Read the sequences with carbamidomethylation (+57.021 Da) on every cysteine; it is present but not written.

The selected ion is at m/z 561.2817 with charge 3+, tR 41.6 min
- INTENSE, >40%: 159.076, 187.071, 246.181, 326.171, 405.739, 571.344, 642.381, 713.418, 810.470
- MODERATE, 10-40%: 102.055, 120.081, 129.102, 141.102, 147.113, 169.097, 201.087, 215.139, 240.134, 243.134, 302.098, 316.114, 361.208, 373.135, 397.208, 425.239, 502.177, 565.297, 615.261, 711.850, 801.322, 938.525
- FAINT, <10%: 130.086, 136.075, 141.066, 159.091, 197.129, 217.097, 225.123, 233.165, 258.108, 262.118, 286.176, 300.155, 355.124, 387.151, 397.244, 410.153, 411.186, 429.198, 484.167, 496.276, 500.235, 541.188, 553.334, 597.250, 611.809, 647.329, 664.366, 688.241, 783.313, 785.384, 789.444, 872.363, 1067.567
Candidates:
* DADAEIEGAPAAPLDVK - confident
PTMs: none
Formula: C72H116N18O28
Precursor mass error: +1.6 ppm
Bond coverage: 14 of 16
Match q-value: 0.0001
Organism: Homo sapiens
Neutral mass: 1680.823 Da
Ion assignments: 810.470 y8+, 571.344 y5+, 159.076 a2+, 405.739 y8++, 187.071 b2+, 642.381 y6+, 246.181 y2+, 326.171 int(PLD), 713.418 y7+, 565.297 int(PAAPLD), 502.177 b5+, 169.097 int(AP), 302.098 b3+, 240.134 int(APA), 102.055 Imm-E, 129.102 y1-H2O+, 147.113 y1+, 316.114 int(DAE), 141.102 int(AP-CO), 373.135 b4+, 425.239 int(PLDV), 938.525 y10+, 615.261 b6+, 397.208 int(APLD), 243.134 int(EI), 215.139 int(EI-CO), 361.208 y3+, 201.087 int(AE), 801.322 b8+, 300.155 int(IEG), 1067.567 y11+, 130.086 y1-NH3+, 484.167 b5-H2O+, 872.363 b9+, 387.151 int(ADAE), 429.198 int(DAEI), 597.250 b6-H2O+, 286.176 y5++, 355.124 b4-H2O+, 225.123 int(EI-H2O), 258.108 int(ADA), 553.334 y5-H2O+, 783.313 b8-H2O+

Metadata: Sample organism: Homo sapiens. Sample details: material: right atrium biopsy; clinical group: mitral valve regurgitation; fraction: 10. Protein digestion was performed with trypsin. Fragment spectra were generated by HCD and measured on Q Exactive.